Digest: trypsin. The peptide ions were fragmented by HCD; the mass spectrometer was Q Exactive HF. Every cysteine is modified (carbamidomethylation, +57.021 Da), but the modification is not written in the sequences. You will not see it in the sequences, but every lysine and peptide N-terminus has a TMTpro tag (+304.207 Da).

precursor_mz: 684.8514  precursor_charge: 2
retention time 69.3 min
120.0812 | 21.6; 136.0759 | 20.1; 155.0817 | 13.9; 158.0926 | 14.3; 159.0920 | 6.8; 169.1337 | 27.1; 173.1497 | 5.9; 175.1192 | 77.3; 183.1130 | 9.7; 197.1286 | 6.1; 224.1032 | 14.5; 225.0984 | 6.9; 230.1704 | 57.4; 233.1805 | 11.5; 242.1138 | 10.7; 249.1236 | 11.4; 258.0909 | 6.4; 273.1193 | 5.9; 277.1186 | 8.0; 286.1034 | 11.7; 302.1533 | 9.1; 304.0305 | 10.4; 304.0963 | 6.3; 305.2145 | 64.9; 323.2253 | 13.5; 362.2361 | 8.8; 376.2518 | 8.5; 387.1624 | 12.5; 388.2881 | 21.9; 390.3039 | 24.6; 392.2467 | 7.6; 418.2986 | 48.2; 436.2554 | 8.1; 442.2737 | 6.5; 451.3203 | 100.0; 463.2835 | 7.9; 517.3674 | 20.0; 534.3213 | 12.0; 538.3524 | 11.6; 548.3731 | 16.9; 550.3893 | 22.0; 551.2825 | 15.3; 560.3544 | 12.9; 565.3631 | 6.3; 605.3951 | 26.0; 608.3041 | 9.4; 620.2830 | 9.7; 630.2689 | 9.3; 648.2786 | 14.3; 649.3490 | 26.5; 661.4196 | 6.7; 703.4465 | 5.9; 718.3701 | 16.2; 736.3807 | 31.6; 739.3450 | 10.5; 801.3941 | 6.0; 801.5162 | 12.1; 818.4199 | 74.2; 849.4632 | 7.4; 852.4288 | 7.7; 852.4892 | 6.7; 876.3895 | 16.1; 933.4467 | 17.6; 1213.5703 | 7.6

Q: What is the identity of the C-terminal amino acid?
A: R, that is, arginine.

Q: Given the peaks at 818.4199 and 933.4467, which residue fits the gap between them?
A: A difference of 115.0268 is observed; it matches asparagine (N) with deamidation, residue mass 115.0269.

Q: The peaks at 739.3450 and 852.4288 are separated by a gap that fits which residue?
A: The gap amounts to 113.0838; the matching residue is leucine or isoleucine (L/I) at residue mass 113.0841.

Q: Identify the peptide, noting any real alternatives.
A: MN[Deamidated]GMLLNDR
Assignment confidence: 99%

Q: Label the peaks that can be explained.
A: 158.09 [y1-NH3] | 175.12 [y1] | 273.12 [y2-NH3] | 302.15 [internal GML] | 304.10 [internal N[Deamidated]GM] | 305.21 [whole tag] | 387.16 [y3-NH3] | 436.26 [b1] | 551.28 [b2] | 608.30 [b3] | 739.35 [b4] | 801.39 [y7-NH3] | 818.42 [y7] | 852.43 [b5] | 933.45 [y8]

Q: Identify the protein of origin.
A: Polyadenylate-binding protein 1 (Pabpc1, Q9EPH8), residues 158 to 166; number of other genes with the same peptide: 4.

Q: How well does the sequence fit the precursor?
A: Expected m/z 684.8504; deviation +1.5 ppm.

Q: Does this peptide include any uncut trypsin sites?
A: None present.

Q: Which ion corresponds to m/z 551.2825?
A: The annotation at m/z 551.2825 is b2, which stands for the first 2 residues (MN), charge 1+.